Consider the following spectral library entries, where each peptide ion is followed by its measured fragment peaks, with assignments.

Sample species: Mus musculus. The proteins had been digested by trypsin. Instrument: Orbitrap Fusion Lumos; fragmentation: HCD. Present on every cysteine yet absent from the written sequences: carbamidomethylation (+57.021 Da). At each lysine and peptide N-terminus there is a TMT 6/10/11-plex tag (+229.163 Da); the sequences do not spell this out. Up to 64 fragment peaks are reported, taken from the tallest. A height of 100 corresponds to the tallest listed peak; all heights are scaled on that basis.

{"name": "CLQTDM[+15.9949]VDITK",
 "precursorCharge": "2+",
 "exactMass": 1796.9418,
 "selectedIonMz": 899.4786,
 "mz_array": [173.150, 174.160, 178.202, 209.103, 230.170, 351.193, 362.207, 376.276, 390.201, 415.714, 475.290, 477.323, 484.244, 491.303, 503.286, 548.325, 569.296, 569.798, 586.350, 590.408, 611.841, 625.840, 631.344, 638.866, 647.392, 684.355, 701.378, 705.436, 759.917, 761.437, 830.423, 832.473, 847.419, 850.988, 858.975, 867.476, 867.980, 882.450, 887.539, 931.457, 969.531, 975.514, 976.520, 1052.565, 1104.621, 1130.542, 1144.549, 1145.552, 1179.667, 1222.677, 1223.679, 1231.671, 1250.666, 1258.636, 1336.761, 1345.761, 1392.771, 1420.779, 1562.819, 1576.828, 1577.823, 1580.834, 1699.984, 1700.970],
 "intensity_array": [5, 5, 50, 5, 40, 6, 7, 44, 22, 9, 4, 9, 13, 4, 10, 15, 27, 34, 5, 15, 12, 9, 8, 7, 8, 5, 16, 7, 4, 12, 6, 18, 22, 5, 7, 6, 100, 4, 10, 7, 8, 4, 5, 5, 6, 10, 11, 19, 4, 6, 7, 4, 5, 4, 4, 8, 4, 6, 4, 7, 13, 15, 4, 5],
 "ion": ["", "", "", "", "cleaved tag", "", "a1", "y1", "b1", "", "a2", "y2", "", "", "b2", "", "", "", "", "y3", "", "", "b3", "", "", "", "", "y4", "", "", "", "", "b5", "", "", "prec-CH4SO(2+)", "", "", "y6-CH4SO", "", "", "", "", "", "", "", "b8-CH4SO", "", "", "", "", "y9-CH4SO", "", "", "", "", "", "", "", "", "", "", "", ""]}
How sure: 0.99

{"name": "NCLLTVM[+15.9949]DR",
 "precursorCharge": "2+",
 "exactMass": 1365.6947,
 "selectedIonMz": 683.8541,
 "mz_array": [120.081, 136.076, 158.092, 175.119, 176.160, 178.197, 178.204, 230.170, 233.128, 237.123, 242.150, 273.120, 290.146, 316.218, 331.218, 339.166, 344.213, 356.156, 356.193, 376.276, 433.297, 476.249, 504.244, 529.347, 530.350, 550.291, 589.333, 596.362, 617.328, 629.844, 633.413, 641.381, 643.343, 650.854, 651.856, 651.899, 676.344, 686.384, 690.398, 702.418, 730.412, 747.375, 787.432, 799.469, 806.429, 813.449, 818.491, 831.460, 902.533, 912.518, 922.521, 930.527, 959.498, 1013.565, 1073.541, 1128.592, 1143.572, 1144.580, 1145.577, 1147.588, 1148.586, 1207.687, 1208.690, 1211.698],
 "intensity_array": [4, 5, 3, 23, 4, 4, 32, 27, 5, 4, 6, 3, 3, 2, 3, 2, 5, 3, 6, 13, 5, 3, 9, 6, 13, 2, 5, 3, 11, 3, 4, 3, 3, 5, 100, 5, 3, 3, 2, 3, 14, 3, 3, 3, 3, 7, 2, 15, 11, 4, 2, 5, 4, 3, 6, 8, 2, 5, 12, 11, 23, 3, 7, 7],
 "ion": ["", "", "y1-NH3", "y1", "", "", "", "cleaved tag", "", "", "", "y2-NH3", "y2", "a1", "", "", "b1", "", "", "", "", "a2", "b2", "", "", "", "a3", "", "b3", "", "", "", "", "", "prec-CH4SO(2+)", "", "", "y6-CH4SO", "", "a4", "b4", "", "", "y7-CH4SO", "", "b5-H2O", "", "b5", "a6", "b6-H2O", "", "b6", "y8-CH4SO", "b7-CH4SO", "", "b8-CH4SO", "", "", "", "", "", "", "", ""]}
How sure: 0.99

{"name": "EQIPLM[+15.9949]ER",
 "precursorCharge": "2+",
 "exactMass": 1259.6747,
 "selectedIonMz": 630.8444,
 "mz_array": [158.092, 175.119, 178.204, 183.149, 188.159, 211.144, 230.170, 237.123, 244.092, 269.124, 287.135, 294.181, 304.161, 331.217, 349.208, 359.213, 370.172, 376.275, 459.276, 487.271, 504.334, 513.242, 527.795, 539.339, 555.827, 556.319, 563.806, 569.843, 572.360, 580.309, 589.840, 590.332, 597.335, 598.845, 600.355, 621.838, 623.333, 644.307, 652.423, 661.334, 673.444, 674.447, 697.408, 705.414, 710.419, 738.434, 782.497, 810.492, 821.454, 838.477, 893.529, 904.508, 967.521, 996.522, 1021.531, 1022.570, 1024.545, 1038.557, 1039.554, 1042.564, 1102.556, 1102.665, 1103.551, 1106.562],
 "intensity_array": [2, 9, 5, 1, 1, 1, 9, 2, 1, 1, 2, 2, 2, 3, 2, 5, 2, 5, 2, 16, 2, 1, 1, 4, 6, 1, 8, 2, 10, 3, 2, 1, 9, 100, 26, 1, 4, 1, 2, 2, 1, 2, 2, 1, 3, 1, 4, 8, 1, 6, 3, 1, 4, 1, 1, 3, 1, 7, 16, 17, 1, 1, 2, 2],
 "ion": ["y1-NH3", "y1", "", "", "", "", "cleaved tag", "", "", "", "y2-NH3", "", "y2", "a1", "", "b1", "", "", "a2", "b2", "", "", "", "", "", "", "", "", "a3", "", "", "", "y5-CH4SO", "prec-CH4SO(2+)", "b3", "prec-H2O(2+)", "", "y5-NH3", "", "y5", "", "", "b4", "", "y6-CH4SO", "", "a5", "b5", "", "y7-CH4SO", "b6-CH4SO", "", "", "", "", "b7-CH4SO", "", "", "", "", "", "", "", ""]}
How sure: 0.99

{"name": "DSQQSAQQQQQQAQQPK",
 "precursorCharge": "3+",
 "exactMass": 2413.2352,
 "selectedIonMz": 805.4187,
 "mz_array": [132.864, 135.954, 138.055, 147.076, 168.850, 178.201, 178.207, 183.326, 193.871, 200.103, 201.544, 201.604, 230.170, 239.114, 240.098, 241.222, 248.124, 257.124, 269.125, 328.161, 344.272, 351.130, 368.156, 376.276, 385.183, 473.329, 473.352, 548.247, 560.290, 574.153, 584.363, 600.959, 601.389, 679.829, 688.348, 712.420, 729.445, 754.882, 756.584, 757.365, 757.844, 775.378, 800.484, 818.422, 828.406, 830.590, 846.416, 863.444, 911.513, 928.541, 974.474, 1029.821, 1069.307, 1102.535, 1167.635, 1230.594, 1269.860, 1320.074, 1358.651, 1414.700, 1460.420, 1605.866, 1711.810, 1998.939],
 "intensity_array": [3, 3, 3, 3, 4, 100, 10, 4, 3, 7, 3, 3, 4, 9, 13, 4, 5, 10, 4, 4, 4, 7, 12, 8, 8, 68, 5, 4, 7, 4, 9, 4, 5, 6, 19, 5, 4, 5, 4, 6, 4, 14, 19, 8, 6, 5, 22, 4, 4, 4, 27, 4, 4, 15, 5, 13, 4, 4, 6, 4, 4, 4, 4, 4],
 "ion": ["", "", "", "", "", "", "", "", "", "AQ internal", "", "", "cleaved tag", "", "", "", "", "QQ internal", "", "AQQ internal", "", "", "", "y1", "QQQ internal", "y2", "", "", "b3", "", "y3-NH3", "", "y3", "", "b4", "y4-NH3", "y4", "", "", "b5-H2O", "", "b5", "y5", "a6", "b6-H2O", "", "b6", "", "y6-NH3", "y6", "b7", "", "", "b8", "y8-NH3", "b9", "", "", "b10", "", "", "", "", ""]}
How sure: 0.99